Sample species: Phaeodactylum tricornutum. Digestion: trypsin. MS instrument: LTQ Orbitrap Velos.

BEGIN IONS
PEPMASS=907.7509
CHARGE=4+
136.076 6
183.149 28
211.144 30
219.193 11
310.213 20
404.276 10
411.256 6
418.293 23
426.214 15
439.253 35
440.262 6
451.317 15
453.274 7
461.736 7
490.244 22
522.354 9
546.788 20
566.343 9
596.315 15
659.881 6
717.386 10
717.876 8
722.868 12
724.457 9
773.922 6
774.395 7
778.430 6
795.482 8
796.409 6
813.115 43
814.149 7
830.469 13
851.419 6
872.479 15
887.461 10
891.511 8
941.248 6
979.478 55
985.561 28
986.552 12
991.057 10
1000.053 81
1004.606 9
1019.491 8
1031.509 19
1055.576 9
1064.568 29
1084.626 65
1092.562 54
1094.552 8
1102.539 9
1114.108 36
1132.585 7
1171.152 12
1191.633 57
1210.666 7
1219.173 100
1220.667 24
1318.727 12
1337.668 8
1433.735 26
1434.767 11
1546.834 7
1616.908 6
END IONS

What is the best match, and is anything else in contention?
[iTRAQ8plex]-IC[Carbamidomethyl]QESGLVPIVEPEILIDGTHDLATTAK[iTRAQ8plex] 0.99

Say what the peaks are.
ion	m/z
y20^2+	1219.173
y16^2+	1000.053
b8	1191.633
b6	979.478
b7	1092.562
y20^3+	813.115
y18^2+	1114.108
int(PIVE)	439.253
int(PI)	211.144
y17^2+	1064.568
int(PI-CO)	183.149
y11	1433.735
b1	418.293
int(LVP)	310.213
y1	451.317
y13^2+	830.469
y10	1318.727
y11^2+	717.386
y16-H2O^2+	991.057
y17-H2O^2+	1055.576
y2	522.354
y4	724.457
y5	795.482
y12	1546.834
y20-NH3^2+	1210.666
y12^2+	773.922